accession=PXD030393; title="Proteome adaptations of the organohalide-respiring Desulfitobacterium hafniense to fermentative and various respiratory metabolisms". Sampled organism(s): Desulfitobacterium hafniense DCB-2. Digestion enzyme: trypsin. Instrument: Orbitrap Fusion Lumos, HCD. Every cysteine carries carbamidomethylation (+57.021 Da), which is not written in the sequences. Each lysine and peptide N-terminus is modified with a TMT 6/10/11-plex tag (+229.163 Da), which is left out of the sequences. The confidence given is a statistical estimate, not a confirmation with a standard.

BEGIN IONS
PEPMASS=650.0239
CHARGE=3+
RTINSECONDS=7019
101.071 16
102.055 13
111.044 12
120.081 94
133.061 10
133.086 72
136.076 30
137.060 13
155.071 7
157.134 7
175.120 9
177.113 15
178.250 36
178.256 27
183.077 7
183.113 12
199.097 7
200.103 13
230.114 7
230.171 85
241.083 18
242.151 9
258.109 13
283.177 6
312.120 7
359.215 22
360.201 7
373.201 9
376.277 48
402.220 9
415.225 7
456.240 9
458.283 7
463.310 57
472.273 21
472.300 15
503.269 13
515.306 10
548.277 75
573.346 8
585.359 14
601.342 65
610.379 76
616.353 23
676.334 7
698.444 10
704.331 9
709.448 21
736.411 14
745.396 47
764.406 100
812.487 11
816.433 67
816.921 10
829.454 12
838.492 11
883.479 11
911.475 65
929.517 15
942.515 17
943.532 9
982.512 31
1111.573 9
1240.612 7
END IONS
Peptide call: EIEYFAQEVFSK (confidence 99%)
Mods: only the fixed ones
Molecular formula: C86[13C]8H140N16[15N]2O26
Monoisotopic mass: 1947.0395 Da
Error: +5.3 ppm
Matched intensity: 53%
Protein: Diguanylate cyclase and metal dependent phosphohydrolase (Dhaf_4565, B8FWR8)
Protein positions: 304-315
Measured neutral mass: 1947.050 Da
Residues the ladder does not order: none
Assignments: 376.28 [y1], 463.31 [y2], 610.38 [y3], 709.45 [y4], 838.49 [y5], 359.22 [b1], 472.30 [b2], 601.34 [b3], 764.41 [b4], 911.48 [b5], 982.51 [b6], 573.35 [a3], 736.41 [a4], 883.48 [a5], 200.10 [int AQ], 230.11 [int QE-CO], 258.11 [int QE], 101.07 [imm. Q], 102.06 [imm. E], 120.08 [imm. F], 136.08 [imm. Y], 230.17 [intact tag]